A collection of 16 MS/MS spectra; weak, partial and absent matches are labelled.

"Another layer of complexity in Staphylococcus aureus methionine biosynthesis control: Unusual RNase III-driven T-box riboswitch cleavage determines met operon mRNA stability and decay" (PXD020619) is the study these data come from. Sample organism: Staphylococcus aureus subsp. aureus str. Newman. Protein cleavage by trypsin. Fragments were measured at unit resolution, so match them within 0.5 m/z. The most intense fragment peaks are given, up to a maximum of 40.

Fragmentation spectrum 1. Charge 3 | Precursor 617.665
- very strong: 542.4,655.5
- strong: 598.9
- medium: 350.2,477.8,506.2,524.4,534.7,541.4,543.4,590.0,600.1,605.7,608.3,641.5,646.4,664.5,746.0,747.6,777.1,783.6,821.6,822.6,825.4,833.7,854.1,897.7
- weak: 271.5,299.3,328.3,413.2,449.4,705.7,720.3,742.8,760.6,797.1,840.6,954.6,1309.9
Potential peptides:
1. SGGGVR[Label:13C(6)15N(4)]PGFEGGQLPLFR[Label:13C(6)15N(4)], secure
From protein: Large ribosomal subunit protein uL15 (rplO, A6QJ73) | Residues: 42-59 | Residues whose order the peaks leave open: S1-G2, P7-F9, P15-L16, F17-R18
Identified fragments:
m/z 655.5: y5
m/z 542.4: y4
m/z 598.9: b13++
m/z 747.6: y13++
m/z 664.5: y12++
m/z 854.1: y16++
m/z 477.8: b10++
m/z 524.4: b6 or y4-H2O
m/z 646.4: b14-H2O++
m/z 534.7: b12++
m/z 897.7: y8
m/z 590.0: b13-H2O++
m/z 822.6: y7-H2O
m/z 783.6: y6
m/z 543.4: y4 isotope
m/z 954.6: b10
m/z 797.1: y14++
m/z 328.3: y5++
m/z 413.2: b9++
m/z 840.6: y7
m/z 760.6: b16++
m/z 449.4: y8++

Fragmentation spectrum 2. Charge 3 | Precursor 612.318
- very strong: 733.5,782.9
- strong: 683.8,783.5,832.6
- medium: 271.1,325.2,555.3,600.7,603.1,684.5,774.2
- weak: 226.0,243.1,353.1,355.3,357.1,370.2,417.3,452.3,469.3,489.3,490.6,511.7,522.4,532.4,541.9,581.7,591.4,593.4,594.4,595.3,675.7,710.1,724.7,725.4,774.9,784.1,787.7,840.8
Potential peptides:
1. GNVVVFHANK[Label:13C(6)15N(2)]NDDYVK[Label:13C(6)15N(2)], secure
Residues whose order the peaks leave open: G1-N2, F6-H7, A8-D12, Y14-K16
Identified fragments:
m/z 733.5: y12++
m/z 782.9: y13++
m/z 832.6: y14++
m/z 683.8: y11++
m/z 555.3: y14+++ or b15-H2O+++
m/z 271.1: b3
m/z 710.1: b13++
m/z 541.9: y9++
m/z 417.3: y3
m/z 243.1: a3
m/z 452.3: b5-NH3
m/z 532.4: y4
m/z 469.3: b5
m/z 370.2: b4

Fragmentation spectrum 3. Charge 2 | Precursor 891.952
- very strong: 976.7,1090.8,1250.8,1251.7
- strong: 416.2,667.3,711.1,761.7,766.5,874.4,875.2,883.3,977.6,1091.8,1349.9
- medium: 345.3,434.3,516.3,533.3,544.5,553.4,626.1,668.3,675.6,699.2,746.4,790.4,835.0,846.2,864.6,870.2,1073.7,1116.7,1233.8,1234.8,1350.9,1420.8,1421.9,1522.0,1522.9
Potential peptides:
1. [Carbamidomethyl]-GFTAVC[Carbamidomethyl]NPLVNSYKR, favoured
Identified fragments:
m/z 1250.8: y10
m/z 976.7: y8
m/z 1090.8: y9
m/z 1251.7: y10 isotope
m/z 667.3: y5
m/z 761.7: y13++
m/z 1349.9: y11
m/z 416.2: b4-H2O
m/z 883.3: prec-H2O++
m/z 711.1: y12++
m/z 1091.8: y9 isotope
m/z 977.6: y8 isotope
m/z 766.5: y6
m/z 675.6: y11++
m/z 1350.9: y11 isotope
m/z 1233.8: y10-NH3
m/z 553.4: y4
m/z 790.4: b7-NH3
m/z 1522.0: y13
m/z 668.3: y5 isotope
m/z 1522.9: y13 isotope
m/z 345.3: b3-H2O
m/z 1420.8: y12
m/z 626.1: y10++
m/z 1073.7: y9-NH3
m/z 434.3: b4
m/z 835.0: y14++
m/z 1116.7: b10
m/z 533.3: b5
m/z 1421.9: y12 isotope
m/z 1234.8: y10-NH3 isotope

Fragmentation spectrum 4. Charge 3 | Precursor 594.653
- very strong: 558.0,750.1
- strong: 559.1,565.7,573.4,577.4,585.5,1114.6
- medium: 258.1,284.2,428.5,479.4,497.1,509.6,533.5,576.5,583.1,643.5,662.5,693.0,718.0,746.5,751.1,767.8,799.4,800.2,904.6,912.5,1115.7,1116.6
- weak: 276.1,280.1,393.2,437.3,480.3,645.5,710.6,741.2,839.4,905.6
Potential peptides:
1. SPVNVM[Oxidation]QTYTVK[Label:13C(6)15N(2)]PGTK[Label:13C(6)15N(2)], probable
Residues whose order the peaks leave open: M6-T8, V11-K16
Identified fragments:
m/z 750.1: y13++
m/z 565.7: y15+++
m/z 799.4: y14++
m/z 643.5: y11++
m/z 693.0: y12++
m/z 533.5: y14+++
m/z 746.5: y7
m/z 284.2: b3
m/z 645.5: y6
m/z 393.2: y4-NH3
m/z 437.3: b8++

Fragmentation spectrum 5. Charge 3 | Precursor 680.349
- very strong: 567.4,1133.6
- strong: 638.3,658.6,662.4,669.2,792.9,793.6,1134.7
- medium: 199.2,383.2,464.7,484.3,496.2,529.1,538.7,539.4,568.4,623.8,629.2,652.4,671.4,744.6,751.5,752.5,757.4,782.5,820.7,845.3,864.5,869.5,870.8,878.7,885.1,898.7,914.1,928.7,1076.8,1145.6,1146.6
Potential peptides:
1. GLLDPEFEEQVIGQAEVR[Label:13C(6)15N(4)], probable
From protein: Translation initiation factor IF-2 (infB, A6QGG8) | Residues: 602-619 | Residues whose order the peaks leave open: G1-D4, E6-V11, G13-Q14, A15-R18
Identified fragments:
m/z 669.2: y6
m/z 629.2: b11++
m/z 496.2: b5
m/z 782.5: y7
m/z 864.5: y8-NH3
m/z 820.7: y14++
m/z 484.3: y4

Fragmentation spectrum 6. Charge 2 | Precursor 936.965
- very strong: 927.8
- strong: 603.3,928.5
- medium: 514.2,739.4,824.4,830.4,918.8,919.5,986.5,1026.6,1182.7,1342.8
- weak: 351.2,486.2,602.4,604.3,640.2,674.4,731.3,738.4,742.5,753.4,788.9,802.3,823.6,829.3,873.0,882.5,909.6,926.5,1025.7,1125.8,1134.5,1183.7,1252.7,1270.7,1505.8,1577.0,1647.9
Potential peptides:
1. QPAAYC[Carbamidomethyl]GVVGMK[Label:13C(6)15N(2)]PTYGR[Label:13C(6)15N(4)], secure
From protein: Glutamyl-tRNA(Gln) amidotransferase subunit A (gatA, A6QIC8) | Residues: 181-197 | Residues whose order the peaks leave open: G7-V8, V9-M11, P13-R17
Identified fragments:
m/z 927.8: prec-H2O++
m/z 603.3: y5
m/z 830.4: b8-NH3
m/z 1026.6: y9
m/z 514.2: b5-NH3 or y9++
m/z 1182.7: y11
m/z 824.4: y15++
m/z 1342.8: y12
m/z 739.4: y6
m/z 986.5: b10-NH3
m/z 674.4: b6-NH3
m/z 731.3: b7-NH3
m/z 1505.8: y13
m/z 753.4: y13++
m/z 909.6: y8-H2O
m/z 873.0: y16++
m/z 788.9: y14++
m/z 1647.9: y15
m/z 829.3: b8-H2O
m/z 351.2: b4-NH3
m/z 1577.0: y14
m/z 1252.7: b12-H2O
m/z 1183.7: y11 isotope
m/z 1134.5: b11
m/z 1270.7: b12
m/z 604.3: y5 isotope

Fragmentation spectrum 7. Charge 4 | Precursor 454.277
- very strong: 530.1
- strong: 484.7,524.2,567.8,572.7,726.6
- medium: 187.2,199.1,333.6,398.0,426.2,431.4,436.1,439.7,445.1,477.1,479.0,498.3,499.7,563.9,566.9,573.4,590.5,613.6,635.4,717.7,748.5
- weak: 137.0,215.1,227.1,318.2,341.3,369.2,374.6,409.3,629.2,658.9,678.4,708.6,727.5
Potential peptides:
1. LIK[Label:13C(6)15N(2)]PELNHLIHELTK[Label:13C(6)15N(2)], secure
From protein: Molybdenum cofactor biosynthesis protein B (moaB, P65406) | Residues: 154-168 | Residues whose order the peaks leave open: P4-E5, L6-N7, L13-K15
Identified fragments:
m/z 530.1: y13+++
m/z 726.6: y12++
m/z 484.7: y12+++
m/z 567.8: y14+++
m/z 199.1: a2
m/z 439.7: b11+++
m/z 431.4: y7++
m/z 613.6: y10++
m/z 499.7: y8++
m/z 748.5: y6
m/z 498.3: y4
m/z 590.5: b10++
m/z 635.4: y5
m/z 227.1: b2
m/z 369.2: y3
m/z 658.9: b11++

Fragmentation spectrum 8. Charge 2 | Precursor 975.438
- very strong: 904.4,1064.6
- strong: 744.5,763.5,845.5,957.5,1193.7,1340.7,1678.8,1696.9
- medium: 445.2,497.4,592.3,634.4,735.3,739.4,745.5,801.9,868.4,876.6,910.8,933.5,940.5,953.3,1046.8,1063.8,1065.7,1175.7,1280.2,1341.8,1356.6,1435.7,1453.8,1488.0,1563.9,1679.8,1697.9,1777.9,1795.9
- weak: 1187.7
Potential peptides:
1. EMSDFFESTIEHGADVK[Label:13C(6)15N(2)], secure
From protein: Aspartyl/glutamyl-tRNA(Asn/Gln) amidotransferase subunit B (gatB, A6QIC7) | Residues: 322-338 | Residues whose order the peaks leave open: E1-M2, S8-T9, G13-D15
Identified fragments:
m/z 1064.6: y10
m/z 1696.9: b15
m/z 1678.8: b15-H2O
m/z 1340.7: y12
m/z 1193.7: y11
m/z 744.5: y13++
m/z 845.5: y15++
m/z 763.5: y7
m/z 876.6: y8
m/z 634.4: y6
m/z 592.3: b5-H2O
m/z 1453.8: b12
m/z 497.4: y5
m/z 1488.0: y13
m/z 445.2: b4-H2O
m/z 1175.7: y11-H2O
m/z 1697.9: b15 isotope
m/z 801.9: y14++
m/z 868.4: b7-H2O
m/z 739.4: b6-H2O
m/z 1777.9: b16-H2O
m/z 1435.7: b12-H2O
m/z 1065.7: y10 isotope
m/z 1795.9: b16
m/z 1563.9: b14-H2O
m/z 1341.8: y12 isotope
m/z 1187.7: b10

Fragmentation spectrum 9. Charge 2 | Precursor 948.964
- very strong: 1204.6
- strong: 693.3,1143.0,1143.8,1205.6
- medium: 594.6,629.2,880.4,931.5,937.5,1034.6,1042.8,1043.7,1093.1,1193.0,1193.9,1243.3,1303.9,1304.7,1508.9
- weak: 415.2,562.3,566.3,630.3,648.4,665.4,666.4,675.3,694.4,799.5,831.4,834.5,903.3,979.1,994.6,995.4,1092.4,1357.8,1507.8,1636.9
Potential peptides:
1. M[Oxidation]LEGFVPIYESTVMEK[Label:13C(6)15N(2)], probable
From protein: Glutamyl-tRNA(Gln) amidotransferase subunit A (gatA, A6QIC8) | Residues: 95-110 | Residues whose order the peaks leave open: M1-L2, G4-F5, P7-I8, E10-V13, M14-K16
Identified fragments:
m/z 1204.6: y10
m/z 1205.6: y10 isotope
m/z 693.3: b6
m/z 1303.9: y11
m/z 1304.7: y11 isotope
m/z 994.6: y8
m/z 665.4: a6
m/z 1636.9: y14
m/z 1507.8: y13
m/z 694.4: b6 isotope
m/z 831.4: y7
m/z 675.3: b6-H2O
m/z 415.2: y3
m/z 995.4: y8 isotope
m/z 566.3: a5

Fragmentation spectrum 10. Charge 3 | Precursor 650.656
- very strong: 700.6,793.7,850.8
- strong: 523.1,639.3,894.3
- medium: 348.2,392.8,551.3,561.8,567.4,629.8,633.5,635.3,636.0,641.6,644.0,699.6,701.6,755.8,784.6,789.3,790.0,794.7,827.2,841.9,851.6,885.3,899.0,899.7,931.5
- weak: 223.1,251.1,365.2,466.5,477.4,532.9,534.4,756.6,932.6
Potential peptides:
1. YSNWLNQLFHGIEYR[Label:13C(6)15N(4)], secure
From protein: Allophanate hydrolase subunit 2 (NWMN_0686, A0A0H3KF20) | Residues: 313-327 | Residues whose order the peaks leave open: L5-Q7, H10-I12, Y14-R15
Identified fragments:
m/z 700.6: y11++
m/z 850.8: y13++
m/z 793.7: y12++
m/z 894.3: y14++
m/z 523.1: y8++
m/z 567.4: y13+++
m/z 931.5: y7
m/z 348.2: y2
m/z 784.6: y6 or y12-H2O++
m/z 551.3: b4
m/z 392.8: y6++
m/z 466.5: y7++
m/z 932.6: y7 isotope
m/z 223.1: a2
m/z 251.1: b2
m/z 477.4: y3
m/z 365.2: b3

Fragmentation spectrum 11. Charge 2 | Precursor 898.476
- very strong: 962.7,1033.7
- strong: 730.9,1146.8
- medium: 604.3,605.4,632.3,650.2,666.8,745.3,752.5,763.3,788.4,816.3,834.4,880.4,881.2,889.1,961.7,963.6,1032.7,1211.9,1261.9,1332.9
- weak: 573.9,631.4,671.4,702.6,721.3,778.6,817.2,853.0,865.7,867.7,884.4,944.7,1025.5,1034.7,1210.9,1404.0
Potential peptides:
1. YGDGAADIAPIFGLNK[Label:13C(6)15N(2)]R[Label:13C(6)15N(4)], secure
From protein: NH(3)-dependent NAD(+) synthetase (nadE, A6QIE0) | Residues: 173-189 | Residues whose order the peaks leave open: Y1-G2, G13-R17
Identified fragments:
m/z 962.7: y8
m/z 1033.7: y9
m/z 730.9: y14++
m/z 1146.8: y10
m/z 1261.9: y11
m/z 752.5: y6
m/z 1332.9: y12
m/z 605.4: y5
m/z 834.4: b9
m/z 816.3: b9-H2O
m/z 632.3: b7-H2O
m/z 763.3: b8
m/z 650.2: b7
m/z 963.6: y8 isotope
m/z 745.3: b8-H2O
m/z 788.4: y15++
m/z 865.7: y7
m/z 702.6: y13++
m/z 1034.7: y9 isotope
m/z 573.9: y10++
m/z 944.7: y8-H2O
m/z 1404.0: y13
m/z 631.4: y11++

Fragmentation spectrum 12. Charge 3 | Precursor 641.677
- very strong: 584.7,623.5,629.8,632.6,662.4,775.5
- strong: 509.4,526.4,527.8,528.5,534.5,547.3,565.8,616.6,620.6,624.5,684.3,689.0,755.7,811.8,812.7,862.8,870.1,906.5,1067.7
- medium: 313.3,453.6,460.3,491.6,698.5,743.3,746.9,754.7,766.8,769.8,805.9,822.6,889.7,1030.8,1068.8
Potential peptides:
1. LGK[Label:13C(6)15N(2)]PVITATQMLDSM[Oxidation]QR[Label:13C(6)15N(4)], secure
From protein: Pyruvate kinase (pyk, Q99TG5) | Residues: 269-285 | Residues whose order the peaks leave open: L1-I6, T7-T9
Identified fragments:
m/z 662.4: y5
m/z 775.5: y6
m/z 689.0: b13++
m/z 547.3: y4
m/z 906.5: y7
m/z 616.6: b6
m/z 509.4: b10++
m/z 870.1: b16++
m/z 805.9: b15++
m/z 460.3: y3
m/z 313.3: y2
m/z 889.7: b9

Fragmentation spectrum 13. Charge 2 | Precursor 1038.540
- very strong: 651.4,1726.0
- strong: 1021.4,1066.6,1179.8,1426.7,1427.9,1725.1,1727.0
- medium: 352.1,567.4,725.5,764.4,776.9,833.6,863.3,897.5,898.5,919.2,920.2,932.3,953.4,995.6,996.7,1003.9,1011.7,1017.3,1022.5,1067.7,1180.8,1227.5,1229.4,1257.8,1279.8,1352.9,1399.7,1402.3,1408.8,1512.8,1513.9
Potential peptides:
1. THIPDSFVIAGNVGTPEGVR[Label:13C(6)15N(4)], secure
From protein: GMP reductase (guaC, A6QGN9) | Residues: 135-154 | Residues whose order the peaks leave open: T1-I3, P4-D5, F7-V8, G11-V13, P16-R20
Identified fragments:
m/z 651.4: b6
m/z 1725.1: y17
m/z 1066.6: y11
m/z 1179.8: y12
m/z 352.1: b3
m/z 995.6: y10
m/z 1180.8: y12 isotope
m/z 725.5: y7
m/z 1513.9: y15 isotope
m/z 1408.8: b14
m/z 1067.7: y11 isotope
m/z 1512.8: y15
m/z 567.4: y5
m/z 863.3: y17++
m/z 897.5: b8

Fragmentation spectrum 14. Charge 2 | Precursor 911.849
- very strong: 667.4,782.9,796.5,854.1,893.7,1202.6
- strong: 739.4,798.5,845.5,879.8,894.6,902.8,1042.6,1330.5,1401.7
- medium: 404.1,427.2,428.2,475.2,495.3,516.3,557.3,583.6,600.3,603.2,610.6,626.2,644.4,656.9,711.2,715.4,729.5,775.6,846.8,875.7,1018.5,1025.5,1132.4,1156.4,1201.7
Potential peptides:
1. EEYAQC[Carbamidomethyl]EDMGDYFR[Label:13C(6)15N(4)], secure
From protein: UDP-glucose 4-epimerase (capE, A0A0H3K6B9) | Residues: 267-280 | Residues whose order the peaks leave open: E7-D8, G10-D11, Y12-R14
Identified fragments:
m/z 1202.6: y9
m/z 782.9: y12++
m/z 667.4: y5
m/z 1042.6: y8
m/z 798.5: y6
m/z 1330.5: y10
m/z 1401.7: y11
m/z 902.8: prec-H2O++
m/z 495.3: y3
m/z 656.9: y10-H2O++
m/z 1156.4: b9
m/z 1025.5: b8

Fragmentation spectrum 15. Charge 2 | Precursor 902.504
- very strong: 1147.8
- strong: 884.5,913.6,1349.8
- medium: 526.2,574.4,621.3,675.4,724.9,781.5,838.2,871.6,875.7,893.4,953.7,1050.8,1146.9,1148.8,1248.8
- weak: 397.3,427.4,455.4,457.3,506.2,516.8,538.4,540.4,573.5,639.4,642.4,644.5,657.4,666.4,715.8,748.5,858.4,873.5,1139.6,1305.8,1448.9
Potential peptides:
1. EIIVTTPHPTAAFVAAR[Label:13C(6)15N(4)], secure
From protein: Iron-sulfur cluster carrier protein (NWMN_2067, A0A0H3K9T9) | Residues: 244-260 | Residues whose order the peaks leave open: P9-A11, F13-R17
Identified fragments:
m/z 1147.8: y11
m/z 913.6: y9
m/z 1349.8: y13
m/z 1248.8: y12
m/z 724.9: y14++
m/z 781.5: y15++
m/z 893.4: prec-H2O++
m/z 526.2: y10++
m/z 574.4: y11++
m/z 1148.8: y11 isotope
m/z 838.2: y16++
m/z 1050.8: y10
m/z 644.5: y6
m/z 573.5: y5
m/z 639.4: b6-H2O
m/z 427.4: a4
m/z 1448.9: y14
m/z 657.4: b6
m/z 455.4: b4
m/z 538.4: b5-H2O
m/z 457.3: y9++

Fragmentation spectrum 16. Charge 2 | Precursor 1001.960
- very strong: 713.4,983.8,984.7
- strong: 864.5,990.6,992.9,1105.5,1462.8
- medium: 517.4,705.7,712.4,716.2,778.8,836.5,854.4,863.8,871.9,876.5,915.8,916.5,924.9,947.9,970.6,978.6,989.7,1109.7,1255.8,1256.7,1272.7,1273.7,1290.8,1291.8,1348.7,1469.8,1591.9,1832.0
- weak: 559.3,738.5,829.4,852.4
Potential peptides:
1. QFK[Label:13C(6)15N(2)]ENGWDNYPVC[Carbamidomethyl]MAK[Label:13C(6)15N(2)], secure
From protein: Formate--tetrahydrofolate ligase (fhs, A6QHR5) | Residues: 472-487 | Residues whose order the peaks leave open: Q1-F2, P11-V12, C13-A15
Identified fragments:
m/z 713.4: y6
m/z 990.6: y8
m/z 1105.5: y9
m/z 992.9: prec-H2O++
m/z 864.5: y14++
m/z 1462.8: y12
m/z 1348.7: y11
m/z 1591.9: y13
m/z 924.9: b15++
m/z 1273.7: b10-NH3 or y10-H2O
m/z 876.5: y7
m/z 1272.7: b10-H2O
m/z 517.4: y4
m/z 1291.8: y10
m/z 1290.8: b10
m/z 1109.7: b9-H2O
m/z 1469.8: b12-NH3
m/z 712.4: b6
m/z 1832.0: b15-NH3